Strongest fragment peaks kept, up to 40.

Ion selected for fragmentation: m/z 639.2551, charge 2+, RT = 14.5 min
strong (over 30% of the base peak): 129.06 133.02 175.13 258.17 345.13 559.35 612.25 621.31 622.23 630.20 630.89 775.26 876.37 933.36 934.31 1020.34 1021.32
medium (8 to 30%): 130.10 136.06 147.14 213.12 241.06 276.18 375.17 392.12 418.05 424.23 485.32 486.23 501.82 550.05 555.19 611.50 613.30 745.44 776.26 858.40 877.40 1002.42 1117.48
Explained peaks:
ion	m/z
y1	175.13
y3	392.12
y4	555.19
y5	612.25
y6	775.26
y7	876.37
y8	933.36
y9	1020.34
y10	1117.48
y10^2+	559.35
b2	258.17
b3	345.13
y3-NH3	375.17
y7-H2O	858.40
y9-H2O	1002.42
y9-H2O^2+	501.82
b2-NH3	241.06
a1	133.02
parent-H2O^2+	630.20
immonium Y	136.06
y5 M+1	613.30
y6 M+1	776.26
y8 M+1	934.31
y9 M+1	1021.32
Ranked matches:
* C(+57.02)PSGTYGYGC(+57.02)R (0.99)
Modifications: carbamidomethylation on C1 and carbamidomethylation on C10
Monoisotopic mass: 1276.4965 Da
Matched intensity: 68%
Bond coverage: 9 of 10
Protein match: Multiple epidermal growth factor-like domains protein 10 (MEGF10, Q96KG7)
Protein positions: 789-799
Observed mass: 1276.496 Da
Residues whose order the peaks leave open: G9-C10

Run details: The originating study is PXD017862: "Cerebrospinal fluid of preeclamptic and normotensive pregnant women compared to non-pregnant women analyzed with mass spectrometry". Source species: Homo sapiens. The sample: material: cerebrospinal fluid. Protein cleavage by trypsin. Instrument: Orbitrap Fusion Lumos; fragmentation: HCD. Expect fragment mass errors of up to 0.5 m/z.